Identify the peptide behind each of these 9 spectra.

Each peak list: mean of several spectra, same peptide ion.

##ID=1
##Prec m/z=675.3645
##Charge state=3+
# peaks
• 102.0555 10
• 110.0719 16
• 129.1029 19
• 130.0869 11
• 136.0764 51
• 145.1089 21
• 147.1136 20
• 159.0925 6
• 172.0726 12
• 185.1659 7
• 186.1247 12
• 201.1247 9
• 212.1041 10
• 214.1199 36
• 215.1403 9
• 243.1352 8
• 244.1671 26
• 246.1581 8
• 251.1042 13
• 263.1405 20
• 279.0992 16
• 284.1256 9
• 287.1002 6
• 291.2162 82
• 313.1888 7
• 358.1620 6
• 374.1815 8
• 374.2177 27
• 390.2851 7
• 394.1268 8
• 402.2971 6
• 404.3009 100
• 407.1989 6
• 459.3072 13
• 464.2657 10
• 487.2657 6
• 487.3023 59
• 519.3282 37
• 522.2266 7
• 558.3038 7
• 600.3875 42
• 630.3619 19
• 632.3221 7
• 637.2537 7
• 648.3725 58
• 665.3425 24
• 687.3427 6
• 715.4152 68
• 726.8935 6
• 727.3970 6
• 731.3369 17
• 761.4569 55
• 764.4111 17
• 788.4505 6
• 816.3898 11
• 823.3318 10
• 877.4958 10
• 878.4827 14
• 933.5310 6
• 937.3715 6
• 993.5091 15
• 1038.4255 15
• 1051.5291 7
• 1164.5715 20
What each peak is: {"y1 +K[iTRAQ4plex]": 291.22, "y2 +L": 404.30, "y3 +D": 519.33, "y4 +E": 648.37, "y5 +I": 761.46, "b1 +[iTRAQ4plex]-T": 246.16, "b2 +Q": 374.22, "b3 +I": 487.30, "b4 +I": 600.39, "b5 +D": 715.42, "b6 +Y": 878.48, "b7 +D": 993.51, "b9 +GN": 1164.57, "y4-18": 630.36, "a3": 459.31, "int(GN)": 172.07, "int(NV-28)": 186.12, "int(NV)": 214.12, "int(IE-28)": 215.14, "int(IE)": 243.14, "int(DY-28)": 251.10, "int(DY)": 279.10, "int(DGN)": 287.10, "int(IED)": 358.16, "int(DYD)": 394.13, "immonium E": 102.06, "immonium Y": 136.08, "cleaved tag": 145.11}
Leading candidate: [iTRAQ4plex]-TQIIDYDGNVIEDLK[iTRAQ4plex] (confidence 99%)
Cleavages seen: 13 of 14; Protein's organism: Plasmodium falciparum

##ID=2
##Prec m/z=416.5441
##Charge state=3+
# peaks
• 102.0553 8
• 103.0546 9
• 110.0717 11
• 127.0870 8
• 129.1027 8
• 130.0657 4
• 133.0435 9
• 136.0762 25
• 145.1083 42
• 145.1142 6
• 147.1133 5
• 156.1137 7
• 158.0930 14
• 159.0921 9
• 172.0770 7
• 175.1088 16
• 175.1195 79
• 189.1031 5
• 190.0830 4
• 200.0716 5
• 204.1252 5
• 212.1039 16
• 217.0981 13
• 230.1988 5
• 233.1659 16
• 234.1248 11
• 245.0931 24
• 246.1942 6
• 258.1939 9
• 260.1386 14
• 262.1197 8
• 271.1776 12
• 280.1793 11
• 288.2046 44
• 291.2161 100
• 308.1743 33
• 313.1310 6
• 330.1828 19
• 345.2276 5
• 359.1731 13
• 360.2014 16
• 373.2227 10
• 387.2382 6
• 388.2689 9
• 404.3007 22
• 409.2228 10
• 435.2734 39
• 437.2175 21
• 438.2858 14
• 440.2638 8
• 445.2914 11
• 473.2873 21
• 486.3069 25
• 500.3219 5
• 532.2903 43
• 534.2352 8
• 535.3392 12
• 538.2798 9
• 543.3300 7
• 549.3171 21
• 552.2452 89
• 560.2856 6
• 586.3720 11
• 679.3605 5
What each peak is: {"y1 +R": 175.12, "y2 +I": 288.20, "y3 +F": 435.27, "y4 +N": 549.32, "b1 +[iTRAQ4plex]-Y": 308.17, "b2 +E": 437.22, "b3 +D": 552.25, "y1-17": 158.09, "y2-17": 271.18, "y4-17": 532.29, "y5-17": 679.36, "b3-18": 534.24, "a1": 280.18, "a2": 409.22, "int(FN-28)": 234.12, "int(FN)": 262.12, "immonium E": 102.06, "immonium Y": 136.08, "cleaved tag": 145.11}
Leading candidate: [iTRAQ4plex]-YEDFNFIR (confidence 99%)
Cleavages seen: 7 of 7

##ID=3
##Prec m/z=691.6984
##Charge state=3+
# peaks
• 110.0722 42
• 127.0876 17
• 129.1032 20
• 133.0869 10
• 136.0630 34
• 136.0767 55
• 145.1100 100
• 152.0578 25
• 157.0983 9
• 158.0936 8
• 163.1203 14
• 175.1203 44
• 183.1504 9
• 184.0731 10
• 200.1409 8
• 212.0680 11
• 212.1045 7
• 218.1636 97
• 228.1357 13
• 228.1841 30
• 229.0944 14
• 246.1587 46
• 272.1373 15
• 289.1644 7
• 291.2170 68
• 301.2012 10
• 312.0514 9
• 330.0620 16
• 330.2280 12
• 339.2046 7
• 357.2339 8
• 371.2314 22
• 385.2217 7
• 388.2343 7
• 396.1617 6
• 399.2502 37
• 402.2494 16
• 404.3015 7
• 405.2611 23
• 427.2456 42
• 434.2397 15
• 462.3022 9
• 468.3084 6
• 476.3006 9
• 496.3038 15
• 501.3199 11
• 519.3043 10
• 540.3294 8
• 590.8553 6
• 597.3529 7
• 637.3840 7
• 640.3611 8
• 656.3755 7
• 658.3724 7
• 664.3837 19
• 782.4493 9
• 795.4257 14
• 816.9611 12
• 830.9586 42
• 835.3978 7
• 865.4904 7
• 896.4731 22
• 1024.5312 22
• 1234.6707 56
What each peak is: {"y1 +R": 175.12, "y2 +N": 289.16, "y3 +L": 402.25, "y4 +V": 501.32, "y5 +Y": 664.38, "y6 +M": 795.43, "y7 +T": 896.47, "y8 +Q": 1024.53, "y10 +PI": 1234.67, "y12(2+) +GK[iTRAQ4plex]": 782.45, "b1 +[iTRAQ4plex]-T": 246.16, "y1-17": 158.09, "y2-17": 272.14, "y3-17": 385.22, "y13-98(2+)": 816.96, "y14-98(2+)": 865.49, "b5-98(2+)": 371.23, "b7-98(2+)": 476.30, "b8-98(2+)": 540.33, "b9-98(2+)": 590.86, "b10-98(2+)": 656.38, "a1": 218.16, "int(LN-28)": 200.14, "int(LN)": 228.14, "int(GK[iTRAQ4plex])": 330.23, "int(PIQ)": 339.20, "int(TMY)": 396.16, "immonium Y": 136.08, "cleaved tag": 145.11}
Leading candidate: [iTRAQ4plex]-TPS[Phospho]GK[iTRAQ4plex]PIQTMYVLNR (confidence 99%)
Cleavages seen: 11 of 14

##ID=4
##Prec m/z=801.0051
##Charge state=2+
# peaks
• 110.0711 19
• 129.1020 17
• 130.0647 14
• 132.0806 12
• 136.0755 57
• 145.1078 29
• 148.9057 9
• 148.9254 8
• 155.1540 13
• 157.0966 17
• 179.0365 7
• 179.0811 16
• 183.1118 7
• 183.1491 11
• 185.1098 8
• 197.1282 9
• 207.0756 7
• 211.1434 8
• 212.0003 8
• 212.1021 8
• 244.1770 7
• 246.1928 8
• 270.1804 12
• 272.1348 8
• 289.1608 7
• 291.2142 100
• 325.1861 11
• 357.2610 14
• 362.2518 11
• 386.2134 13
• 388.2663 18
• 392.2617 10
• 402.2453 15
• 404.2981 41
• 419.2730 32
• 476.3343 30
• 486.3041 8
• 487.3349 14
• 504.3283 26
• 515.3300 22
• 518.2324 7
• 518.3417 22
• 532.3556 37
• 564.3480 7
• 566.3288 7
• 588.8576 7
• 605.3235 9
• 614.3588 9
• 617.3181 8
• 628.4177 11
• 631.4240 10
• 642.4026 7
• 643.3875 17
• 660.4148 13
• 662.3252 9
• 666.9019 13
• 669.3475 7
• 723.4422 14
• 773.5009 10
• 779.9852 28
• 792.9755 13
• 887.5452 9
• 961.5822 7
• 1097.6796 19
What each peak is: {"y1 +K[iTRAQ4plex]": 291.21, "y2 +A": 362.25, "y3 +G": 419.27, "y4 +L": 532.36, "y5 +Q": 660.41, "y6 +L": 773.50, "y7 +N": 887.55, "y9 +PL": 1097.68, "b1 +[iTRAQ4plex]-V": 244.18, "b2 +L": 357.26, "b3 +F": 504.33, "y3-17": 402.25, "y4-17": 515.33, "y5-17": 643.39, "y10-17(2+)": 614.36, "a3": 476.33, "int(PLN)": 325.19, "int(PLNLQ)": 566.33, "cleaved tag": 145.11}
Leading candidate: [iTRAQ4plex]-VLFPLNLQLGAK[iTRAQ4plex] (confidence 99%)
Cleavages seen: 10 of 11

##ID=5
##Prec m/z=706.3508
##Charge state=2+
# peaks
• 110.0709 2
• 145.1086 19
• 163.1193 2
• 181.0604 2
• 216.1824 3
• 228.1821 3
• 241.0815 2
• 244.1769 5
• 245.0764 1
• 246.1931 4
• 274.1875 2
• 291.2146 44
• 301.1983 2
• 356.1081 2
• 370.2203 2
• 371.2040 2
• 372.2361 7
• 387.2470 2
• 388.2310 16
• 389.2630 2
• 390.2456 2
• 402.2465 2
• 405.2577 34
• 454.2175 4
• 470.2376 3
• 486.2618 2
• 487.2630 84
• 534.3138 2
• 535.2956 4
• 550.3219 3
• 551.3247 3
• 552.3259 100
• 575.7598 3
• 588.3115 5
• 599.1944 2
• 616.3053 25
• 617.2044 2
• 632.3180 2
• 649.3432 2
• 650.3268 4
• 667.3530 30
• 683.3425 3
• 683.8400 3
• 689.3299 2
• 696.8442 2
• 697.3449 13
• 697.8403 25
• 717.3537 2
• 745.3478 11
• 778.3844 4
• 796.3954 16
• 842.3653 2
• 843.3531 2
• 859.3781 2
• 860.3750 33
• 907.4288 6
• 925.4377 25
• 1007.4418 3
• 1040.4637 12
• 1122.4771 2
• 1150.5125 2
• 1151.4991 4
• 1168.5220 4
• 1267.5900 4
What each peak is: {"y1 +K[iTRAQ4plex]": 291.21, "y2 +N": 405.26, "y3 +F": 552.33, "y4 +D": 667.35, "y5 +E": 796.40, "y6 +E": 925.44, "y7 +D": 1040.46, "y8 +Q": 1168.52, "b1 +[iTRAQ4plex]-V": 244.18, "b2 +Q": 372.24, "b3 +D": 487.26, "b4 +E": 616.31, "b5 +E": 745.35, "b6 +D": 860.38, "b7 +F": 1007.44, "y1-17": 274.19, "y2-18": 387.25, "y2-17": 388.23, "y3-18": 534.31, "y3-17": 535.30, "y4-18": 649.34, "y4-17": 650.33, "y5-18": 778.38, "y6-18": 907.43, "y6-18(2+)": 454.22, "y8-18": 1150.51, "y8-17": 1151.50, "y8-18(2+)": 575.76, "b3-17": 470.24, "b6-18": 842.37, "b6-17": 843.35, "a1": 216.18, "a4": 588.31, "a5": 717.35, "precursor-18(2+)": 697.34, "precursor-17(2+)": 697.84, "int(DE)": 245.08, "cleaved tag": 145.11}
Leading candidate: [iTRAQ4plex]-VQDEEDFNK[iTRAQ4plex] (confidence 99%)
Cleavages seen: 8 of 8

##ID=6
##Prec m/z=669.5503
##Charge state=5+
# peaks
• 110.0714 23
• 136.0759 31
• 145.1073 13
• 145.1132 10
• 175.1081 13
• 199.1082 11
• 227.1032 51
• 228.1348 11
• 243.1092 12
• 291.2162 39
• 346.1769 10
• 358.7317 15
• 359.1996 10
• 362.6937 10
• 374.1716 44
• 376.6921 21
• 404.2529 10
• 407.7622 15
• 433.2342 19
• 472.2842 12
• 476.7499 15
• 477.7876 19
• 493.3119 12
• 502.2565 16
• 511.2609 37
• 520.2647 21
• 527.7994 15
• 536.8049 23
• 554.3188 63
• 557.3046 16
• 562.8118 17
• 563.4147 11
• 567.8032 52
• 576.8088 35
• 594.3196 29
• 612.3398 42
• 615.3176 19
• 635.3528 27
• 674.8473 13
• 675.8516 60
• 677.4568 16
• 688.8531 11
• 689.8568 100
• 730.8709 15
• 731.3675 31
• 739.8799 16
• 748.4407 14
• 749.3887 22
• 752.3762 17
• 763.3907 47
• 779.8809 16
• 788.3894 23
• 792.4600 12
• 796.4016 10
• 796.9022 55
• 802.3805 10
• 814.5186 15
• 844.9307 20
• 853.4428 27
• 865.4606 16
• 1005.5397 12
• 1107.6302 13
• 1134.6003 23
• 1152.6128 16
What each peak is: {"y1 +K[iTRAQ4plex]": 291.22, "y2 +K[iTRAQ4plex]": 563.41, "y3 +N": 677.46, "y4 +H": 814.52, "y4(2+)": 407.76, "y5(2+) +E": 472.28, "y6(2+) +E": 536.80, "y7(2+) +D": 594.32, "y8(2+) +Y": 675.85, "y9(2+) +Q": 739.88, "y10(2+) +N": 796.90, "y11(2+) +L": 853.44, "b3 +[iTRAQ4plex]-WFH": 615.32, "b4 +H": 752.38, "b4(2+)": 376.69, "b5 +I": 865.46, "b5(2+)": 433.23, "b6(2+) +S": 476.75, "b7(2+) +S": 520.26, "b8 +L": 1152.61, "b8(2+)": 576.81, "b10(2+) +PE": 689.86, "b11(2+) +F": 763.39, "y6-18(2+)": 527.80, "y9-18(2+)": 730.87, "y10-17(2+)": 788.39, "y11-17(2+)": 844.93, "b7-18(2+)": 511.26, "b8-18": 1134.60, "b8-18(2+)": 567.80, "int(PE-28)": 199.11, "int(PE)": 227.10, "int(LN)": 228.13, "int(NQ)": 243.11, "int(PEF)": 374.17, "immonium H": 110.07, "immonium Y": 136.08, "cleaved tag": 145.11}
Leading candidate: [iTRAQ4plex]-WFHHISSLPEFILNQYDEEHNK[iTRAQ4plex]K[iTRAQ4plex] (confidence 99%)
Cleavages seen: 19 of 22

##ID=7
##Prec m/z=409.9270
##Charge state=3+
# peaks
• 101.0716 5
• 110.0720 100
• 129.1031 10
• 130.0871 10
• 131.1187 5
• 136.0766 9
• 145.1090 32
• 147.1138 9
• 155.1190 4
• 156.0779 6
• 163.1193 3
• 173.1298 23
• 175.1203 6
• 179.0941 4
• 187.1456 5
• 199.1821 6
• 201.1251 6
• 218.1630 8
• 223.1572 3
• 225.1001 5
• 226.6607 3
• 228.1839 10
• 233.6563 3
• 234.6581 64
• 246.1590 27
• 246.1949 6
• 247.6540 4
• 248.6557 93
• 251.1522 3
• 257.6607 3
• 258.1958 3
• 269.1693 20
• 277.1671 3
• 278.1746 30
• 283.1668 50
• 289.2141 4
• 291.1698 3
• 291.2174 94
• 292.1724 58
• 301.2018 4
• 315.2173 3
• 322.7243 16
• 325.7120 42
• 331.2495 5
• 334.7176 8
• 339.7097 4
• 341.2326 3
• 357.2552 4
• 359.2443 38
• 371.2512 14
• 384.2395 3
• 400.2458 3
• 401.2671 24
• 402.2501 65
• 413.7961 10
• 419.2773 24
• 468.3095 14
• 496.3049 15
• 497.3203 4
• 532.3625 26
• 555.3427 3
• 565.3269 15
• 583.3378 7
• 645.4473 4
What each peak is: {"y1 +K[iTRAQ4plex]": 291.22, "y2 +Q": 419.28, "y3 +L": 532.36, "y4 +L": 645.45, "b1 +[iTRAQ4plex]-T": 246.16, "b2 +L": 359.24, "b3 +H": 496.30, "b3(2+)": 248.66, "b4 +S": 583.34, "b4(2+)": 292.17, "y2-18": 401.27, "y2-17": 402.25, "b2-18": 341.23, "b4-18": 565.33, "b4-18(2+)": 283.17, "b5-18(2+)": 339.71, "a1": 218.16, "a2": 331.25, "a3": 468.31, "a4": 555.34, "int(SL-28)": 173.13, "int(SL)": 201.13, "int(LH-28)": 223.16, "int(HS)": 225.10, "int(LH)": 251.15, "immonium Q": 101.07, "immonium H": 110.07, "cleaved tag": 145.11}
Leading candidate: [iTRAQ4plex]-TLHSLLQK[iTRAQ4plex] (confidence 99%)
Cleavages seen: 7 of 7

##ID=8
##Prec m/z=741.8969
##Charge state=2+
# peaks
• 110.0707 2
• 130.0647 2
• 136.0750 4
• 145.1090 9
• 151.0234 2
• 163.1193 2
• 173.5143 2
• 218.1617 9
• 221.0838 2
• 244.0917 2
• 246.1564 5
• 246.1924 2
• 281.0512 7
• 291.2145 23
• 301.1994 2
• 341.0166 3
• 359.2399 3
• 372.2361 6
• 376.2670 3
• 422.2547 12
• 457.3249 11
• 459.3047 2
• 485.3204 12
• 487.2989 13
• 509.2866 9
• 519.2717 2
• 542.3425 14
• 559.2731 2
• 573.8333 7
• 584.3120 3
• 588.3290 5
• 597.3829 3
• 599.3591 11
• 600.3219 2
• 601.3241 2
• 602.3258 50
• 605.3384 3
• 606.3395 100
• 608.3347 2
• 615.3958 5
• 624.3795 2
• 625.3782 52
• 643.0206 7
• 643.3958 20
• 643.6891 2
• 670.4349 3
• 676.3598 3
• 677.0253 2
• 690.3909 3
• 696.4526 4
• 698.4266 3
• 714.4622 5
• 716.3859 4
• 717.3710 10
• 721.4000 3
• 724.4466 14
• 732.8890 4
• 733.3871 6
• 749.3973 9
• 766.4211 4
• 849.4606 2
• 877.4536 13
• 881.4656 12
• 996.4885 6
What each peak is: {"y1 +K[iTRAQ4plex]": 291.21, "y2 +M": 422.25, "y3 +S": 509.29, "y4 +P": 606.34, "y6 +FQ": 881.47, "y7 +D": 996.49, "b1 +[iTRAQ4plex]-T": 246.16, "b2 +I": 359.24, "b3 +Q": 487.30, "b4 +D": 602.33, "b5 +F": 749.40, "b6 +Q": 877.45, "y4-18": 588.33, "y5-18": 716.39, "y5-17": 717.37, "b4-18": 584.31, "a1": 218.16, "a3": 459.30, "a5": 721.40, "a6": 849.46, "precursor-18(2+)": 732.89, "precursor-17(2+)": 733.39, "int(QD)": 244.09, "cleaved tag": 145.11}
Leading candidate: [iTRAQ4plex]-TIQDFQPSMK[iTRAQ4plex] (confidence 99%)
Cleavages seen: 9 of 9

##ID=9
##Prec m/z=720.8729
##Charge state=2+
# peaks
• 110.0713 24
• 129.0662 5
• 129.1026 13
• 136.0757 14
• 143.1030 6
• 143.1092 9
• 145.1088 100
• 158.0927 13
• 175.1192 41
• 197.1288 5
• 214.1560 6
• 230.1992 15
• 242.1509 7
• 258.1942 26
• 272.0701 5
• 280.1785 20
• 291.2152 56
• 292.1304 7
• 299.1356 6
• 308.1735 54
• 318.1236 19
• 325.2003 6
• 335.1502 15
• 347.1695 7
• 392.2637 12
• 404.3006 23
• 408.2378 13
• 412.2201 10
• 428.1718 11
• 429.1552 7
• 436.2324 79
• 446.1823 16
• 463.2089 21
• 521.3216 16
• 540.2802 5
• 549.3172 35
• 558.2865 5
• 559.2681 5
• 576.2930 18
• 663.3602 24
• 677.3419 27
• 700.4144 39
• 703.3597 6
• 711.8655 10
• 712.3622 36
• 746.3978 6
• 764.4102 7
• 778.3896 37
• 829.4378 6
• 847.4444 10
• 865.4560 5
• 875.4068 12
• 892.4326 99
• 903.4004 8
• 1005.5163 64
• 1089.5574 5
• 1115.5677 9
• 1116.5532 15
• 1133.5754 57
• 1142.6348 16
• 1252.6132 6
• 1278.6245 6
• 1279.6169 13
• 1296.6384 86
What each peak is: {"y1 +R": 175.12, "y2 +C[Carbamidomethyl]": 335.15, "y3 +Q": 463.21, "y4 +I": 576.29, "y5 +T": 677.34, "y6 +T": 778.39, "y7 +N": 892.43, "y8 +I": 1005.52, "y9 +Q": 1133.58, "b1 +[iTRAQ4plex]-Y": 308.17, "b2 +Q": 436.23, "b3 +I": 549.32, "b4 +N": 663.36, "b5 +T": 764.41, "b6 +T": 865.46, "y1-17": 158.09, "y2-17": 318.12, "y3-17": 446.18, "y4-17": 559.27, "y7-17": 875.41, "y9-18": 1115.57, "y9-17": 1116.55, "y9-18(2+)": 558.29, "b5-18": 746.40, "b6-18": 847.44, "a1": 280.18, "a2": 408.24, "a3": 521.32, "precursor-18(2+)": 711.87, "precursor-17(2+)": 712.36, "int(QI-28)": 214.16, "int(QI)": 242.15, "immonium Y": 136.08, "cleaved tag": 145.11}
Leading candidate: [iTRAQ4plex]-YQINTTIQC[Carbamidomethyl]R (confidence 99%)
Cleavages seen: 9 of 9

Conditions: Organism of origin: Plasmodium falciparum. Precursor fragmentation: HCD.